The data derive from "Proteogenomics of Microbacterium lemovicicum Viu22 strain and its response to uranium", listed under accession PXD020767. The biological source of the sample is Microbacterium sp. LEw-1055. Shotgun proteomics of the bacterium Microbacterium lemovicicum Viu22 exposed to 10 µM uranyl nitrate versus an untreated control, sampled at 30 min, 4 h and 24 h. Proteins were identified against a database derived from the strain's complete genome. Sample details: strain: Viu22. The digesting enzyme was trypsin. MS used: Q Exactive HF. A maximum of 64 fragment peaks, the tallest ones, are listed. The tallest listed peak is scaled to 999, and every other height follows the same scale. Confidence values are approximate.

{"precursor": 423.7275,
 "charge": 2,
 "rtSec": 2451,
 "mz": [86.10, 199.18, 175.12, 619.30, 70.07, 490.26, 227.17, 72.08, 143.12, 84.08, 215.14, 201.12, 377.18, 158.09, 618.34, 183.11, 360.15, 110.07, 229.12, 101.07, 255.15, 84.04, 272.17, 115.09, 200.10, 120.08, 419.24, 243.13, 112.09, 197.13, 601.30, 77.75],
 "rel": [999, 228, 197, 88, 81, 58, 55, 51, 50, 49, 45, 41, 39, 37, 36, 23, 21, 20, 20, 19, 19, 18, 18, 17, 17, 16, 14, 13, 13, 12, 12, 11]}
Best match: LDAQFPR (prob. 95%)
Molecular formula: C38H59N11O11; Monoisotopic mass: 845.4396 Da; Cleavages seen: 4 of 6; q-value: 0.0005
Assigned peaks:
  70.07 Imm-P
  84.04 Imm-Q-NH3
  86.10 Imm-L/I
  101.07 Imm-Q
  112.09 Imm-R-NH3
  120.08 Imm-F
  158.09 y1-NH3
  175.12 y1
  200.10 AQ internal
  201.12 a2
  229.12 b2
  255.15 y2-NH3
  272.17 y2
  419.24 y3
  618.34 y5